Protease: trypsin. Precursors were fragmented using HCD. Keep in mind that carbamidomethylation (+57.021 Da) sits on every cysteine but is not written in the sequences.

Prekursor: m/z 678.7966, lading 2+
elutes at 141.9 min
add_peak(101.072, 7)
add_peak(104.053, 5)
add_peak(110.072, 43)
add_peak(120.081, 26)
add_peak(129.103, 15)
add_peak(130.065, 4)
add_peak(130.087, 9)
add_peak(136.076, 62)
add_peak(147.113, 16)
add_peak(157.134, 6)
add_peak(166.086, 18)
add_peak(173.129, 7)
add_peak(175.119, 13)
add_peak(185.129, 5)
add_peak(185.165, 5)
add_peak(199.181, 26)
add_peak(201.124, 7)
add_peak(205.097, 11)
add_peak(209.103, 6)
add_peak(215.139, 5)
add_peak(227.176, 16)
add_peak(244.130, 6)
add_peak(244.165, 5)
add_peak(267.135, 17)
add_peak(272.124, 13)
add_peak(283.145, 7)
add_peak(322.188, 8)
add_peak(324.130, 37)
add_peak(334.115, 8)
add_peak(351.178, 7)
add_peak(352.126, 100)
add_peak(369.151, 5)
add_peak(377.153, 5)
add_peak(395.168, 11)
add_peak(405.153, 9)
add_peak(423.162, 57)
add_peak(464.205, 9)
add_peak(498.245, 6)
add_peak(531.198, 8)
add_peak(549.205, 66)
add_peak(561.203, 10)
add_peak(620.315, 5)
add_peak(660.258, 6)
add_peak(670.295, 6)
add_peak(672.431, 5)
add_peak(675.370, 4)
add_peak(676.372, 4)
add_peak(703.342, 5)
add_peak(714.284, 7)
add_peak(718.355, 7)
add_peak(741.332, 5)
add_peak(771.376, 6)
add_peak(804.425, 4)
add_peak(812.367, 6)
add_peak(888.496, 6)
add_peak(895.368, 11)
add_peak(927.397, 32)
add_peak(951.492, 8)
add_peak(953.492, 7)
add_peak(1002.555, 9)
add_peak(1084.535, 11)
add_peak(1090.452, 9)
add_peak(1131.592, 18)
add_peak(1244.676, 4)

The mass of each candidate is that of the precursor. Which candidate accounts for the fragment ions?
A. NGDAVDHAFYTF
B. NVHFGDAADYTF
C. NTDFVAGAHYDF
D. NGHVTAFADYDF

Which one? B, NVHFGDAADYTF. Per candidate, the matched b and y ions number 5 for A, 10 for B, 1 for C and 1 for D.

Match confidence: secure, 99%
Peak labels: 110.072 -> imm H; 120.081 -> imm F; 136.076 -> imm Y; 166.086 -> y1; 267.135 -> y2; 351.178 -> b3; 464.205 -> b9 2+; 498.245 -> b4; 670.295 -> b6; 741.332 -> b7; 812.367 -> b8; 927.397 -> b9; 1090.452 -> b10